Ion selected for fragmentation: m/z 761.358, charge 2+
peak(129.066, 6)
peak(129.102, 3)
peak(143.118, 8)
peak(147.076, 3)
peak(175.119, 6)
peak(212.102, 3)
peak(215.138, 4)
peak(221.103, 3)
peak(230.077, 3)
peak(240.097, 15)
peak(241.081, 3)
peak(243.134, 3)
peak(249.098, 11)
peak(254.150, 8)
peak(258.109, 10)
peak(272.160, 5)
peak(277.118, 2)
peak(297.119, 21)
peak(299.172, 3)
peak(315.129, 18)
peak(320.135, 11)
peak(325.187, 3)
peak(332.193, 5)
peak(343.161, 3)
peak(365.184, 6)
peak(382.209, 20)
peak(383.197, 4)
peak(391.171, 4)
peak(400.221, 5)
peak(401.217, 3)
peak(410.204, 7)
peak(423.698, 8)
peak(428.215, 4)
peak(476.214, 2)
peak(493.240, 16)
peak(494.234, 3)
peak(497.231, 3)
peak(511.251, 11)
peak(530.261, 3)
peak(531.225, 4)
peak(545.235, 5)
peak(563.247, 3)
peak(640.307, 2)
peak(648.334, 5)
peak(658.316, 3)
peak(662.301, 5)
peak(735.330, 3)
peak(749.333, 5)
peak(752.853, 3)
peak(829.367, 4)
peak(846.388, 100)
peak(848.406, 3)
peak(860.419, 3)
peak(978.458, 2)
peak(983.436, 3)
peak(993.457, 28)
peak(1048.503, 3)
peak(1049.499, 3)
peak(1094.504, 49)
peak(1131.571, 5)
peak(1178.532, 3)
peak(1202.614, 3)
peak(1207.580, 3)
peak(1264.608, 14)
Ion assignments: y1+ +R at 175.119, y6+ at 662.301, y7+ +S at 749.333, y8+ +P at 846.388, y8++ at 423.698, y9+ +F at 993.457, y9++ at 497.231, y10+ +T at 1094.504, y11+ +I at 1207.580, y12+ +G at 1264.608, b2+ +EQ at 258.109, b3+ +G at 315.129, b4+ +I at 428.215, b8+ at 860.419, y8-NH3+ at 829.367, b2-H2O+ at 240.097, b2-NH3+ at 241.081, b3-H2O+ at 297.119, b4-H2O+ at 410.204, b5-H2O+ at 511.251, b6-H2O+ at 658.316, a4+ at 400.221, precursor-NH3++ at 752.853, int. IT at 215.138, int. GIT-H2O at 254.150, int. GIT at 272.160, int. QGI at 299.172
Possible sequences:
- EQGITFPSGGMQNR (0.99)
Mods: none
Formula: C63H100N20O22S
Monoisotopic mass: 1520.7042 Da
Matched intensity: 67%
Bonds covered: 8 of 13
Order not shown by the fragments: E1-Q2, G9-N13

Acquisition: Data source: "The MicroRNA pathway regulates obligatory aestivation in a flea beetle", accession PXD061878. The sample derives from Psylliodes chrysocephalus. Sample conditions: material: whole body, adult females (pool of 4). Digested with trypsin. Acquisition: HCD on Q Exactive.